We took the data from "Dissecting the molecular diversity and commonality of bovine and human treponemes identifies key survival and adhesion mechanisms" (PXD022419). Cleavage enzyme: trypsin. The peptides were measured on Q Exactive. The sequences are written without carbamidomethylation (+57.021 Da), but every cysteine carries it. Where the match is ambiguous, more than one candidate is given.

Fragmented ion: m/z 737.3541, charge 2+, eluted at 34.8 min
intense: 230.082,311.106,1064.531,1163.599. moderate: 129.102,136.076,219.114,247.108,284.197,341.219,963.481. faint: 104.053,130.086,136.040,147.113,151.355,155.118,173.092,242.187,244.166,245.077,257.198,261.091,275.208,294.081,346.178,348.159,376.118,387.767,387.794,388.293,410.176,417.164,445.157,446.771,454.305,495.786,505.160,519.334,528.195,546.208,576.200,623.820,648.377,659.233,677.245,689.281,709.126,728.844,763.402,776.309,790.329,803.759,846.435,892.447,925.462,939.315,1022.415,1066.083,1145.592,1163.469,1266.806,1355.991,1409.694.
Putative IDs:
#1 YM[Oxidation]VTAEDEMLKK (very strong, 99%)
Modifications: oxidation on M2
Calculated monoisotopic mass: 1472.6891 Da
Share of listed intensity explained: 63%
Bonds covered: 10 of 11
Ion assignments: y9 1064.531, y10 1163.599, b2 311.106, imm(Y) 136.076, y8 963.481, y1-H2O 129.102, b2-CH4SO 247.108, y7 892.447, y2 275.208, y3 388.293, y4 519.334, y1 147.113, y6 763.402, y5 648.377, internal DEM 376.118, y1-NH3 130.086, b3 410.176, internal LK 242.187, b3-CH4SO 346.178, y2-H2O 257.198, y10-H2O 1145.592, internal TAED 417.164, internal ED 245.077, b9-CH4SO 1022.415, internal AEDE 445.157, imm(M) 104.053, precursor-NH3++ 728.844, internal TA 173.092, internal EDEM 505.160, internal M[Oxidation]VT 348.159, internal EM 261.091